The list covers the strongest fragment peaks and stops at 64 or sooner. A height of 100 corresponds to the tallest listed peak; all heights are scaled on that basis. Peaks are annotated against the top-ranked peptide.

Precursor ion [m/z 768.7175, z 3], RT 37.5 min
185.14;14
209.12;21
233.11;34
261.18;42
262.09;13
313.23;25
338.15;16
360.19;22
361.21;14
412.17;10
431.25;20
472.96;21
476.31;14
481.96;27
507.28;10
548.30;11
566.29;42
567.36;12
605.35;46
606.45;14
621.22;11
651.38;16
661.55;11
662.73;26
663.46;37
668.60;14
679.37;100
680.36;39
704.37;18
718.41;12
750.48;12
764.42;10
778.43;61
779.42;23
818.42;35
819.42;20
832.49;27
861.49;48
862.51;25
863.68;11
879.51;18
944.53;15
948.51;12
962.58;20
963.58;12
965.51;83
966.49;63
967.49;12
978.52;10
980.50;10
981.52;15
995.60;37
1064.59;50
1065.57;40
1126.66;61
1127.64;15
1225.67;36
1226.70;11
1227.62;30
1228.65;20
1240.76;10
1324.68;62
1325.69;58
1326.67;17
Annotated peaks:
* 476.31 = y4
* 605.35 = y5
* 704.37 = y6
* 818.42 = y7
* 965.51 = y8
* 1064.59 = y9
* 1227.62 = y10
* 1324.68 = y11
* 662.73 = y11++
* 209.12 = b2
* 338.15 = b3
* 566.29 = b5
* 679.37 = b6
* 778.43 = b7
* 879.51 = b8
* 980.50 = b9
* 1240.76 = b11
* 621.22 = b11++
* 948.51 = y8-NH3
* 548.30 = b5-H2O
* 962.58 = b9-H2O
* 661.55 = b12-H2O++
* 651.38 = a6
* 750.48 = a7
* 567.36 = b5 iso1
* 606.45 = y5 iso1
* 680.36 = b6 iso1
* 779.42 = b7 iso1
* 819.42 = y7 iso1
* 963.58 = b9-H2O iso1
* 966.49 = y8 iso1
* 1065.57 = y9 iso1
* 1228.65 = y10 iso1
* 1325.69 = y11 iso1
Putative peptide: AHELDLVTTPYVFNVEEAEK
Certainty: very high
Not ruled out: none found
Molecular formula: C104H158N24O35
Explained intensity: 61%

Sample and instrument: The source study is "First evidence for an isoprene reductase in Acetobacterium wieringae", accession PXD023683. Experimental condition: organism: enrichment culture (Acetobacterium wieringae and Comamonas sp.); material: cells; medium: H2/bicarbonate minimal medium; treatment: isoprene; time: 10 days. Digestion enzyme: trypsin. MS instrument: Orbitrap Fusion Lumos | fragmentation: HCD. Fragment masses are of low resolution, good to about 0.5 m/z.